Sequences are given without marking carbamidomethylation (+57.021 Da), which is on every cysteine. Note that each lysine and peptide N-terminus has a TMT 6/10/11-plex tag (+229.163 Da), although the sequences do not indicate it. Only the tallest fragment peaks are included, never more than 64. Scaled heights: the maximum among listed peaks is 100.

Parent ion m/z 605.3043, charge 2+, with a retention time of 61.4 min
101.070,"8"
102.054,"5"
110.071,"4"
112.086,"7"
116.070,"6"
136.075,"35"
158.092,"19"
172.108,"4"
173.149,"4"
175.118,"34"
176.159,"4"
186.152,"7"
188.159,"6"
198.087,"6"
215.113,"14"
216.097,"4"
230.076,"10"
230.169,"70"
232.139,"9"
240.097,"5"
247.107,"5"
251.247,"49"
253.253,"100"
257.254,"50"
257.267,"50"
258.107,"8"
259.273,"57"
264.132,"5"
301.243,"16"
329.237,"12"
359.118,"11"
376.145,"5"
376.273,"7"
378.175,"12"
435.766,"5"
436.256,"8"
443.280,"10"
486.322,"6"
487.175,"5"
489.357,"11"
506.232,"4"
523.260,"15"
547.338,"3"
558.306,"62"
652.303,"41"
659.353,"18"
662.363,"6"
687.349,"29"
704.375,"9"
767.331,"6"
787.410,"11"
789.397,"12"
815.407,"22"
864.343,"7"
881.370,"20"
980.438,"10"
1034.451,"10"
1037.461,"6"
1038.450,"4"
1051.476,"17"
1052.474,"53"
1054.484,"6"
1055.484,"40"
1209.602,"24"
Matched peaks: immonium Q (101.070) | immonium E (102.054) | immonium R-NH3 (112.086) | immonium Y (136.075) | y1-NH3 (158.092) | y1 (175.118) | y2-NH3 (215.113) | whole tag (230.169) | y2 (232.139) | a1 (301.243) | b1 (329.237) | int(NDE) (359.118) | y3-NH3 (378.175) | b2 (443.280) | int(NDEQ) (487.175) | y4-NH3 (506.232) | y4 (523.260) | b3 (558.306) | y5 (652.303) | a4 (659.353) | b4 (687.349) | y6 (767.331) | a5 (787.410) | b5 (815.407) | y7-NH3 (864.343) | y7 (881.370) | precursor (1209.602)
Hits:
#1 VNDEQYGR	0.99
Chemical formula: C48[13C]4H81N14[15N]O18
Protein match: Coatomer subunit delta (MGAL_10B042941, A0A8B6E248)
Residues: 325-332
Organism: Mytilus galloprovincialis
Order not shown by the fragments: none

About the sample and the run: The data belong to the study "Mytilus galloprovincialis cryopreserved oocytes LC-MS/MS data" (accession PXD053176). The biological material was derived from Mytilus galloprovincialis. Sample details: material: oocytes; multiplexed conditions: seawater control, DMSO 1.5 M, ethylene glycol 1.5 M, each cryoprotectant with flash freezing or monitored slow freezing; fraction: 1. Enzymatic digestion was performed using trypsin. For these measurements the instrument was LTQ Orbitrap Elite.